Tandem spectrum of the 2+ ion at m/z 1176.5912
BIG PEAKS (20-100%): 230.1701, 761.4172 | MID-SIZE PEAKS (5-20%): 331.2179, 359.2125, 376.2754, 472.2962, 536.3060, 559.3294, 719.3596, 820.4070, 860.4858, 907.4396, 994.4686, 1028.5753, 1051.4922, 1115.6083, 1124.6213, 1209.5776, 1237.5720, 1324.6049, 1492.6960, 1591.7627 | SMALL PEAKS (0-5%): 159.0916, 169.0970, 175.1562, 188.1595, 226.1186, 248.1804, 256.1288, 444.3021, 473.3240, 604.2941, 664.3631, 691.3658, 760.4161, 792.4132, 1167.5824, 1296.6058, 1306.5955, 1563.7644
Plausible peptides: {"(tmt)-ELSC(cam)TSSGWSPAVPQC(cam)K(tmt)": 0.99}
Mods: a TMT 6/10/11-plex tag on the N-terminus, carbamidomethylation on C4, carbamidomethylation on C16 and a TMT 6/10/11-plex tag on K17 | Monoisotopic mass: 2351.1655 Da | Mass error: +1.0 ppm | Measured neutral mass: 2351.168 Da | Order not fixed by the main ion series: P11-A12
Identified fragments: y(1) (376.2754), y(2) (536.3060), y(3) (664.3631), y(4) (761.4172), y(5) (860.4858), y(7) (1028.5753), y(8) (1115.6083), b(1) (359.2125), b(2) (472.2962), b(3) (559.3294), b(4) (719.3596), b(5) (820.4070), b(6) (907.4396), b(7) (994.4686), b(8) (1051.4922), b(9) (1237.5720), b(10) (1324.6049), b(12) (1492.6960), b(13) (1591.7627), b(10)-H2O (1306.5955), a(1) (331.2179), a(2) (444.3021), a(4) (691.3658), a(5) (792.4132), a(9) (1209.5776), a(10) (1296.6058), a(13) (1563.7644), precursor-H2O++ (1167.5824), int PA (169.0970), int PQ (226.1186), int SPA (256.1288), W immonium (159.0916), cleaved tag (230.1701)

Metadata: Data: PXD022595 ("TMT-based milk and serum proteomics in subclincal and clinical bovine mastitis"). Origin (species): Bos taurus. BCA protein assay; 35 µg protein reduced (DTT), alkylated (IAA), acetone-precipitated, trypsin-digested; TMT sixplex labelling with pooled internal standard; DDA LC-MS/MS on Q Exactive. Sample conditions: material: serum. The digest was prepared with trypsin. Analysis was carried out on Q Exactive.